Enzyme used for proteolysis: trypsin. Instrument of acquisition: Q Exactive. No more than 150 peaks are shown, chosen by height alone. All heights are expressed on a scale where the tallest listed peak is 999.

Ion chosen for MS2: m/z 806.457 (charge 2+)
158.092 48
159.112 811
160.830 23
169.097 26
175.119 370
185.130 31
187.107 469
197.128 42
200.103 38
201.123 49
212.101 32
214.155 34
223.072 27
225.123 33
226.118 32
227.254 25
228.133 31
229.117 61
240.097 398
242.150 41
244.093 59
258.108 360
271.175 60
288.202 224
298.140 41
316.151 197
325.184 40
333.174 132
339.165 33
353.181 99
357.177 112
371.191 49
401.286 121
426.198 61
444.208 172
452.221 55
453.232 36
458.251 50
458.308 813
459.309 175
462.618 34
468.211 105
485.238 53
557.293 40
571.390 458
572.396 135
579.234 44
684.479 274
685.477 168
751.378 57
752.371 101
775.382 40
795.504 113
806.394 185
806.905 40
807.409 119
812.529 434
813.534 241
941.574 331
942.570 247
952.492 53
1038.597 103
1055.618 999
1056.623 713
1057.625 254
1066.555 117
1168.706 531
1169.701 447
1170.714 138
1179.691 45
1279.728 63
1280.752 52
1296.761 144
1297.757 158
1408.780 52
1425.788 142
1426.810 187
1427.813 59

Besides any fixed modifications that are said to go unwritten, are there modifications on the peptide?
Negative.

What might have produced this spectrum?
SVEQLNEQLLGLLR (99%)

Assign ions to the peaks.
[(158.092, "y(1)-NH3"), (159.112, "a(2)"), (169.097, "b(2)-H2O"), (175.119, "y(1)"), (187.107, "b(2)"), (201.123, "int. VE-CO"), (214.155, "int. QL-CO"), (228.133, "int. LN"), (229.117, "int. VE"), (240.097, "int. EQ-H2O"), (242.150, "int. QL"), (244.093, "int. NE"), (258.108, "int. EQ"), (271.175, "y(2)-NH3"), (288.202, "y(2)"), (298.140, "b(3)-H2O"), (316.151, "b(3)"), (339.165, "int. VEQ-H2O"), (353.181, "int. EQL-H2O"), (357.177, "int. VEQ"), (371.191, "int. EQL"), (401.286, "y(3)"), (426.198, "b(4)-H2O"), (444.208, "b(4)"), (458.308, "y(4)"), (459.309, "y(4) 13C"), (485.238, "int. EQLN"), (557.293, "b(5)"), (571.390, "y(5)"), (572.396, "y(5) 13C"), (684.479, "y(6)"), (685.477, "y(6) 13C"), (795.504, "y(7)-NH3"), (812.529, "y(7)"), (813.534, "y(7) 13C"), (941.574, "y(8)"), (942.570, "y(8) 13C"), (1038.597, "y(9)-NH3"), (1055.618, "y(9)"), (1056.623, "y(9) 13C"), (1057.625, "y(9) 13C2"), (1168.706, "y(10)"), (1169.701, "y(10) 13C"), (1170.714, "y(10) 13C2"), (1279.728, "y(11)-NH3"), (1296.761, "y(11)"), (1297.757, "y(11) 13C"), (1408.780, "y(12)-NH3")]